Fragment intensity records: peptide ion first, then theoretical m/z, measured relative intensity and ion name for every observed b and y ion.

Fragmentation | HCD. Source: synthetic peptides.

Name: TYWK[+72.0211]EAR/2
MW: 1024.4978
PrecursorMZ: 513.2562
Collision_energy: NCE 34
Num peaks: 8
175.119 31 y1
246.156 17 y2
265.118 9 b2
375.199 17 y3
381.201 9 y5++
575.315 42 y4
761.394 100 y5
924.457 7 y6

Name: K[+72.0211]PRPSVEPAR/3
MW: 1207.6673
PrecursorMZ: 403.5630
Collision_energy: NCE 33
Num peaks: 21
149.592 17 b2++
172.108 7 y3++
175.119 100 y1
227.642 3 b3++
246.156 13 y2
276.169 4 b4++
319.685 11 b5++
343.209 83 y3
369.219 3 b6++
378.206 3 y7++
433.740 2 b7++
454.277 8 b3
456.257 8 y8++
472.251 15 y4
504.783 94 y9++
571.320 6 y5
638.362 43 b5
658.352 5 y6
737.430 16 b6
755.405 32 y7
866.473 4 b7

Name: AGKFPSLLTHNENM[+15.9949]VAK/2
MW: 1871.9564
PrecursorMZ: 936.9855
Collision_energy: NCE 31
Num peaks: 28
129.066 3 b2
147.113 100 y1
218.150 64 y2
317.218 23 y3
464.254 8 y4
479.724 25 y8++
501.282 10 b5
530.248 30 y9++
578.297 19 y5
586.790 3 y10++
643.332 26 y11++
648.341 4 b12++
705.362 1 b13++
707.339 6 y6
735.375 69 y13++
808.909 13 y14++
814.482 1 b8
821.382 46 y7
828.414 1 b15++
901.467 4 y16++
958.441 27 y8
1059.489 43 y9
1172.573 17 y10
1285.657 6 y11
1372.689 12 y12
1469.742 47 y13
1616.810 12 y14
1744.905 1 y15

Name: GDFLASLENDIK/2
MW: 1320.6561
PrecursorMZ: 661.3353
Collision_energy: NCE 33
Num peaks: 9
147.113 100 y1
173.056 24 b2
260.197 16 y2
320.124 29 b3
618.309 18 y5
731.393 19 y6
818.425 30 y7
833.404 18 b8
889.463 54 y8

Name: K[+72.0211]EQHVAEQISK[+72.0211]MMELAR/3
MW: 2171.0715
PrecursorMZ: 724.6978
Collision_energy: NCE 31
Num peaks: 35
175.119 55 y1
246.156 23 y2
298.145 18 b4++
330.166 25 b2
347.680 6 b5++
359.240 24 y3
375.685 3 y6++
383.198 20 b6++
447.719 18 b7++
475.744 15 y7++
488.283 39 y4
511.749 52 b8++
519.260 11 y8++
568.291 4 b9++
575.802 1 y9++
595.283 16 b4
611.807 4 b10++
619.323 71 y5
694.352 29 b5
711.865 3 b11++
750.364 94 y6
765.389 23 b6
857.934 5 y14++
894.432 39 b7
950.480 40 y7
963.969 2 b15++
1022.490 56 b8
1037.512 100 y8
1135.574 23 b9
1150.596 14 y9
1222.606 14 b10
1278.654 2 y10
1407.697 1 y11
1422.722 7 b11
1577.803 1 y13

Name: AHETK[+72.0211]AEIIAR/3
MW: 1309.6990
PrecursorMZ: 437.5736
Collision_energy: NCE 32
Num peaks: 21
105.055 1 b2++
175.119 72 y1
180.124 9 y3++
209.103 36 b2
220.100 10 b4++
236.666 4 y4++
246.156 40 y2
301.187 14 y5++
320.158 19 b5++
338.146 37 b3
355.677 5 b6++
359.240 100 y3
436.764 37 y7++
439.194 17 b4
472.324 84 y4
601.367 60 y5
639.310 27 b5
672.404 27 y6
710.347 31 b6
839.389 28 b7
952.473 6 b8

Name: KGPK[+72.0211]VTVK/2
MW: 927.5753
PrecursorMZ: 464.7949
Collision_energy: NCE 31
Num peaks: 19
147.113 81 y1
186.124 14 b2
242.150 1 b4++
246.181 20 y2
283.176 1 b3
291.684 2 b5++
342.208 10 b6++
347.229 14 y3
372.237 38 y6++
391.742 1 b7++
400.747 12 y7++
446.297 13 y4
483.293 9 b4
582.361 18 b5
646.413 3 y5
683.409 23 b6
743.466 31 y6
782.477 27 b7
800.488 100 y7